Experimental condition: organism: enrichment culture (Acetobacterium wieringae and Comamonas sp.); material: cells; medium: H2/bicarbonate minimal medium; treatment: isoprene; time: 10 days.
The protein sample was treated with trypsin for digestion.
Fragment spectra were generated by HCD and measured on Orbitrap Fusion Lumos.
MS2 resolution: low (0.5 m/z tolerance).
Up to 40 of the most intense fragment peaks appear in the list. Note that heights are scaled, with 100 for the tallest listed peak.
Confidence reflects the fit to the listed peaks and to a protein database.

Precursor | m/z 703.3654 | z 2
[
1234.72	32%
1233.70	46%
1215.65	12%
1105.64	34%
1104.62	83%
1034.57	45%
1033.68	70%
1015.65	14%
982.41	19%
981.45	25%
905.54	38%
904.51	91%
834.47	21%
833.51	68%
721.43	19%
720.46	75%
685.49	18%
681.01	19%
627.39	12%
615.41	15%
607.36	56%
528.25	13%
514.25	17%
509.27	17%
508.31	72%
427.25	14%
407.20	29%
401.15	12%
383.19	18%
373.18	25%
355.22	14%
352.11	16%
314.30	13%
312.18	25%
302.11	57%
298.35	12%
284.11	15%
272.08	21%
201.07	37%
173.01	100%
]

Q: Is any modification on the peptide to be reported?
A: Modifications to report: none.

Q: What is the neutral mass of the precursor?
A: Using (m/z − 1.00728) × 2, the mass is 1404.716 Da.

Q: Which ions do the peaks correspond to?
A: 407.20: y3+ +MEK | 508.31: y4+ +T | 607.36: y5+ +V | 720.46: y6+ +L | 833.51: y7+ +L | 904.51: y8+ +A | 1033.68: y9+ +E | 1104.62: y10+ +A | 1233.70: y11+ +E | 173.01: b2+ +TA | 302.11: b3+ +E | 373.18: b4+ +A | 1015.65: y9-H2O+ | 1215.65: y11-H2O+ | 284.11: b3-H2O+ | 355.22: b4-H2O+ | 509.27: y4+ isotope | 721.43: y6+ isotope | 834.47: y7+ isotope | 905.54: y8+ isotope | 1034.57: y9+ isotope | 1105.64: y10+ isotope | 1234.72: y11+ isotope

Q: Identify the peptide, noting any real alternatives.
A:
  TAEAEALLVTMEK (0.99)

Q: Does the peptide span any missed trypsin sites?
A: It has none.

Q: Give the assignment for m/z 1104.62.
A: The peak at m/z 1104.62 is assigned to y10+, which represents the last 10 residues (AEALLVTMEK), charge 1+.

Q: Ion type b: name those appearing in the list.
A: b2, b3 and b4.